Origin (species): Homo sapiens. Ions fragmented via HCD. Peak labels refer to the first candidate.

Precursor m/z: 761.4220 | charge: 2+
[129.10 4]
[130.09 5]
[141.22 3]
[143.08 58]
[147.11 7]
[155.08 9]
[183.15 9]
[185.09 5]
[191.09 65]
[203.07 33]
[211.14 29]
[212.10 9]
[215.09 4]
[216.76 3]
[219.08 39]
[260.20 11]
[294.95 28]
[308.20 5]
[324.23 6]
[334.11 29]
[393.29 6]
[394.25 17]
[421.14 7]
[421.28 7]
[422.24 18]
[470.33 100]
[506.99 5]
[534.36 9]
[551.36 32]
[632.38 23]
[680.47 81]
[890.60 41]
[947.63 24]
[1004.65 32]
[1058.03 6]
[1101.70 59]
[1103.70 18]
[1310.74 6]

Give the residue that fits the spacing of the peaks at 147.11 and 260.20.
Delta = 113.09; match: leucine or isoleucine (L/I) (residue mass 113.08).

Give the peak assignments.
147.11 -> y1 +K, 260.20 -> y2 +L, 470.33 -> y4 +PL, 680.47 -> y6 +PL, 890.60 -> y8 +PL, 947.63 -> y9 +G, 1004.65 -> y10 +G, 1101.70 -> y11 +P, 551.36 -> y11(2+), 219.08 -> b2 +SM, 334.11 -> b3 +D, 421.14 -> b4 +S, 129.10 -> y1-H2O, 130.09 -> y1-NH3, 191.09 -> a2, 155.08 -> internal PG, 183.15 -> internal PL-CO, 185.09 -> internal SP, 203.07 -> internal DS, 211.14 -> internal PL, 212.10 -> internal PGG, 308.20 -> internal PLP, 324.23 -> internal LPL, 421.28 -> internal PLPL, 422.24 -> internal PGGPL, 534.36 -> internal PLPLL

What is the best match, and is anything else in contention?
SMDSPGGPLPLPLLK [99%]

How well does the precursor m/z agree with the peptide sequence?
The calculated m/z comes out at 761.4209, for an error of +1.4 ppm.

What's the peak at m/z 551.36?
The peak at m/z 551.36 comes from y11(2+), that is, the last 11 residues (PGGPLPLPLLK), charge 2+.